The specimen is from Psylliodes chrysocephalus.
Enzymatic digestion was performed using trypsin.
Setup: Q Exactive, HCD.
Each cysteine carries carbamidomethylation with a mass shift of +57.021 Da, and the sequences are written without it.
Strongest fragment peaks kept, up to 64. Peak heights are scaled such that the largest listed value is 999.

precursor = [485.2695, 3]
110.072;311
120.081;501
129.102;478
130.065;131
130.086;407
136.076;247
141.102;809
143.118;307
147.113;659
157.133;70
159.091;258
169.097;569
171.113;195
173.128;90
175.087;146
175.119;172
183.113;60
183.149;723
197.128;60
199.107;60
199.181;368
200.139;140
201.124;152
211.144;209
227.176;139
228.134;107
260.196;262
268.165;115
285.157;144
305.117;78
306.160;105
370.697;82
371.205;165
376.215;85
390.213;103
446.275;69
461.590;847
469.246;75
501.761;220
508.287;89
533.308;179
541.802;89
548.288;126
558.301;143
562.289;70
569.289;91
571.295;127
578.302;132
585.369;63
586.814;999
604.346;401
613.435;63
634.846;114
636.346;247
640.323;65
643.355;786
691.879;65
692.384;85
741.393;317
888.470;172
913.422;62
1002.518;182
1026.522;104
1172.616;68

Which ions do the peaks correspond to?
586.81 is y10++ | 461.59 is y12+++ | 141.10 is a2 | 643.36 is y11++ | 183.15 is PL-CO internal | 147.11 is y1 | 169.10 is b2 | 120.08 is F immonium | 129.10 is y1-H2O | 130.09 is y1-NH3 | 604.35 is y5 | 110.07 is H immonium | 143.12 is LG-CO internal | 260.20 is y2 | 159.09 is W immonium | 501.76 is y8++ | 211.14 is PL internal | 171.11 is LG internal | 1002.52 is y8 | 533.31 is y4 | 888.47 is y7 | 371.21 is y6++ | 285.16 is GLN internal | 558.30 is y9++ | 200.14 is LN-CO internal | 578.30 is y10-NH3++ | 268.17 is PLG internal | 634.85 is y11-NH3++ | 228.13 is LN internal | 692.38 is y12++ isotope | 446.28 is y3 | 1172.62 is y10 | 691.88 is y12++

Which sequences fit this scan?
APLGLNFHASWLK, firm